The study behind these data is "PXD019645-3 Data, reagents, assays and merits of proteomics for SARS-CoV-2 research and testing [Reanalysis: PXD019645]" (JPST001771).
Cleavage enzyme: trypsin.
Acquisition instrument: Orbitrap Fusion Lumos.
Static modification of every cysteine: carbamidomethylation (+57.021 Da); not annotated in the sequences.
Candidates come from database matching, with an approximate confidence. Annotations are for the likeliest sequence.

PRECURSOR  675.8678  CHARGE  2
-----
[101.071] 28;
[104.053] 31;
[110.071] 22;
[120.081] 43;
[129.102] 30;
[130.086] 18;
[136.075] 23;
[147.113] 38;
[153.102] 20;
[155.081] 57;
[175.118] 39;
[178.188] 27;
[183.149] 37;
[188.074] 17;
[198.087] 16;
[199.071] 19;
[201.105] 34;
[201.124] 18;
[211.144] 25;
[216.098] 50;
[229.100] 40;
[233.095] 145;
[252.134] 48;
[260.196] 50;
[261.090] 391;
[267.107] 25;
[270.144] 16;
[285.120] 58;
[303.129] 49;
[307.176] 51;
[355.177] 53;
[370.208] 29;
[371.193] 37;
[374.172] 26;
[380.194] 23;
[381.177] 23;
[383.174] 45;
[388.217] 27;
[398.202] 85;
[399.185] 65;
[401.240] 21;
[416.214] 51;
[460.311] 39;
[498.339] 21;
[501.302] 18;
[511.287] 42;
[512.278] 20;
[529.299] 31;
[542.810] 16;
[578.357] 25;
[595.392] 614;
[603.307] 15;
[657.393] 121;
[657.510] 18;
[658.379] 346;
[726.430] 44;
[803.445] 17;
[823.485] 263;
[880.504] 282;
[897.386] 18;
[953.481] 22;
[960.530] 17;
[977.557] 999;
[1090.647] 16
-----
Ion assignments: 175.118 -> y1; 498.339 -> y4; 595.392 -> y5; 726.430 -> y6; 823.485 -> y7; 880.504 -> y8; 977.557 -> y9; 1090.647 -> y10; 261.090 -> b2; 374.172 -> b3; 960.530 -> y9-NH3; 233.095 -> a2; 155.081 -> internal-PG; 183.149 -> internal-IP-CO; 201.105 -> internal-PM-CO; 211.144 -> internal-IP; 229.100 -> internal-PM; 252.134 -> internal-PGP; 383.174 -> internal-PGPM; 104.053 -> immonium M
Rank 1: MEIPGPMPPLIR
Probability: 99%
Not ruled out: none in contention
PTMs: none | Molecular formula: C61H103N15O15S2 | Calculated monoisotopic mass: 1349.7199 Da | Mass error: +0.8 ppm | Matched intensity: 64% | Stretches of unproven order: M1-E2, P9-I11